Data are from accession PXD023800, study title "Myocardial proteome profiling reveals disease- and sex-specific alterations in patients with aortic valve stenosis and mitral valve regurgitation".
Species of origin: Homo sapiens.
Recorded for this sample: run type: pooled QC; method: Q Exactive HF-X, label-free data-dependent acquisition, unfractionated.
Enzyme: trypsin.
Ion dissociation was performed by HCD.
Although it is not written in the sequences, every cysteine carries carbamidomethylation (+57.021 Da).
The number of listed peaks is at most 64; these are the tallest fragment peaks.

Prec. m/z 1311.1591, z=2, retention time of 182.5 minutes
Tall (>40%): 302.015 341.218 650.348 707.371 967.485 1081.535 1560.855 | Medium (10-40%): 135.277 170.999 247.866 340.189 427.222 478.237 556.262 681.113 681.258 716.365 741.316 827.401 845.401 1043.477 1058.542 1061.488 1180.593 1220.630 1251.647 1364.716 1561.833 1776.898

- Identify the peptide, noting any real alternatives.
  YGVGEPLESEPVLAVNPYGPPDPPK (0.99)

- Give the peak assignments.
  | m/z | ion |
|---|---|
| 340.189 | int EPL |
| 341.218 | y3 |
| 556.262 | int PLESE |
| 650.348 | y6 |
| 707.371 | y7 |
| 716.365 | b7 |
| 827.401 | b8-H2O |
| 845.401 | b8 |
| 967.485 | y9 |
| 1043.477 | b10-H2O |
| 1058.542 | y20++ |
| 1061.488 | b10 |
| 1081.535 | y10 |
| 1180.593 | y11 |
| 1220.630 | y24-H2O++ |
| 1251.647 | y12 |
| 1364.716 | y13 |
| 1560.855 | y15 |
| 1776.898 | y17 |

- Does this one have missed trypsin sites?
  Zero missed sites.

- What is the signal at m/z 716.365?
  The peak at m/z 716.365 comes from b7, that is, the first 7 residues (YGVGEPL), charge 1+.